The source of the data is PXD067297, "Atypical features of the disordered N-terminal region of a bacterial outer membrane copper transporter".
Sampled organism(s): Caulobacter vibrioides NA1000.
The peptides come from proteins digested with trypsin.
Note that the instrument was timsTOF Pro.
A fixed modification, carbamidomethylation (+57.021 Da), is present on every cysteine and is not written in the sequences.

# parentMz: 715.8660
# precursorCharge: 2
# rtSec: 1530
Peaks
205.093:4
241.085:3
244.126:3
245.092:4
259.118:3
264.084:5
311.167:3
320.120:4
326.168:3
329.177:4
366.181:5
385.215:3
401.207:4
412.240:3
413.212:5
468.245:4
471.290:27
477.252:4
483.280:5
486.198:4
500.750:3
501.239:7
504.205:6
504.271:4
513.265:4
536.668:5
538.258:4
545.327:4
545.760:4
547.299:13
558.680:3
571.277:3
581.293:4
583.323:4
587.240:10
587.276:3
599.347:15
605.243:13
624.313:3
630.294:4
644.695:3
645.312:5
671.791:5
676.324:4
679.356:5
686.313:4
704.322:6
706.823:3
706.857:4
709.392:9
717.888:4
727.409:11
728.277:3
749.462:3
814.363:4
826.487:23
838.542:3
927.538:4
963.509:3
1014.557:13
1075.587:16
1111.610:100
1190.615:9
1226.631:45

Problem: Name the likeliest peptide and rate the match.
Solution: GFDPSTVQQPINK
Probability: 99%

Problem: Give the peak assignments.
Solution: y4 471.290; y5 +Q 599.347; y6 +Q 727.409; y7 +V 826.487; y8 +T 927.538; y9 +S 1014.557; y10 +P 1111.610; y11 +D 1226.631; b2 +GF 205.093; b3 +D 320.120; b5 +PS 504.205; b7 +TV 704.322; y2-NH3 244.126; y10-H2O++ 547.299; b5-H2O 486.198; b6-H2O 587.240; b7-H2O 686.313; b8-H2O 814.363; a7 676.324; prec-H2O++ 706.857; internal-TVQ-H2O 311.167; internal-TVQ 329.177; internal-PSTVQ 513.265

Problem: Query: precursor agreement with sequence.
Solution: The mass error is -1.9 ppm, as the calculated m/z is 715.8673.

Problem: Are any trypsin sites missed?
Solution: No site was missed.